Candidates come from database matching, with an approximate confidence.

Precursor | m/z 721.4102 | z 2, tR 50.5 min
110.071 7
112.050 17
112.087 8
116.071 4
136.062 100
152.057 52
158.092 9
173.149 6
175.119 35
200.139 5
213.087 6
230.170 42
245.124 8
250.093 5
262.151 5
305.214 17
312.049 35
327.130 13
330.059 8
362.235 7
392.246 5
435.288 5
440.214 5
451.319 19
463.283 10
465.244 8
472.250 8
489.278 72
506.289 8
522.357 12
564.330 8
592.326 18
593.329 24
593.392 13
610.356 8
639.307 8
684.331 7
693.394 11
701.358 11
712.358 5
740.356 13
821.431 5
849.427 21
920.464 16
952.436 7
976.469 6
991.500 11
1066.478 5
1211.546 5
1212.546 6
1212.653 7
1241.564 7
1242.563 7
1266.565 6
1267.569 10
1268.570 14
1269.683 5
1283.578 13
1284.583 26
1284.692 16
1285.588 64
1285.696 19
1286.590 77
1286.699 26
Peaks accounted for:
451.319  y1 +K[TMTpro]
522.357  y2 +A
593.392  y3 +A
362.235  b1 +[TMTpro]-G
463.283  b2 +T
592.326  b3 +E
849.427  b5 +QE
920.464  b6 +A
991.500  b7 +A
435.288  a2
564.330  a3
821.431  a5
305.214  whole tag
Putative peptide: [TMTpro]-GTEQEAAK[TMTpro]
Confidence: 0.90
PTMs: a TMTpro tag on the N-terminus and a TMTpro tag on K8; Mass error: -0.8 ppm; Bonds covered: 6 of 7; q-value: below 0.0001; Protein match: Thyroid hormone receptor-associated protein 3 (THRAP3, Q9Y2W1); Residues: 661-668; Protein's organism: Homo sapiens; Measured neutral mass: 1440.806 Da; Stretches of unproven order: Q4-E5
Likely interfering peptide: [TMTpro]-C[Carbamidomethyl]SSTPDNLSR (2+, m/z 720.86): y1 175.119, y2 262.151, y4 489.278, b3 639.307, y6 701.358, b4 740.356, b6 952.436, y9 976.469, b7 1066.478

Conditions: Species of origin: Homo sapiens. Enzymatic digestion was performed using trypsin. Fragment spectra were generated by HCD and measured on Orbitrap Exploris 480.